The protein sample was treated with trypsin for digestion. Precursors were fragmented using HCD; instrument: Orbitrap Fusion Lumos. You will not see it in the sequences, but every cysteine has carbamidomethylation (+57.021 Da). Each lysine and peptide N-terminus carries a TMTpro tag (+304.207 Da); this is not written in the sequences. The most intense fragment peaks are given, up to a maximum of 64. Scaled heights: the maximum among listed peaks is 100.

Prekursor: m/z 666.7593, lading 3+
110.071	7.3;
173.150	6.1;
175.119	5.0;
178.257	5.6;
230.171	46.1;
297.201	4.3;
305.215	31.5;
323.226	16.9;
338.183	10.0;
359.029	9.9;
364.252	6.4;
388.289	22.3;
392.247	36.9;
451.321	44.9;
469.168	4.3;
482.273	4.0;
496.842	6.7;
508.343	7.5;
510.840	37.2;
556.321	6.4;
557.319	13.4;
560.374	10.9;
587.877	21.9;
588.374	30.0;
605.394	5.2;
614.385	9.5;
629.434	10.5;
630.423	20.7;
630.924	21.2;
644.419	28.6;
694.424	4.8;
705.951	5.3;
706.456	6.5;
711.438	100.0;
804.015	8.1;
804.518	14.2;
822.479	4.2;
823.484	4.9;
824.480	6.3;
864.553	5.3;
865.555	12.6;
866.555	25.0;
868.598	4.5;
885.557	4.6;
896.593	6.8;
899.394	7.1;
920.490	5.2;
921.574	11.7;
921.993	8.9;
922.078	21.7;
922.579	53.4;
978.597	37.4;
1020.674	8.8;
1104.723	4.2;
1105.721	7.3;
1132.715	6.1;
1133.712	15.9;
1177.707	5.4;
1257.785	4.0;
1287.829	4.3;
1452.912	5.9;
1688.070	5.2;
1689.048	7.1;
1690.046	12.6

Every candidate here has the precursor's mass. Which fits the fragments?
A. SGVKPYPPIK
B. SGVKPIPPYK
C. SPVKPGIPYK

C: SPVKPGIPYK.

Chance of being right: 0.99
Marked peaks:
- 305.215: whole tag
- 364.252: a1
- 392.247: b1
- 451.321: y1
- 510.840: b4^2
- 560.374: a3
- 587.877: b6^2
- 588.374: b3
- 614.385: y2
- 629.434: int PVK
- 644.419: b7^2
- 705.951: y7^2
- 706.456: y7^2 13C
- 711.438: y3
- 804.015: y9^2
- 804.518: y9^2 13C
- 896.593: int PVKPGI
- 978.597: y6
- 1020.674: b4
- 1287.829: b7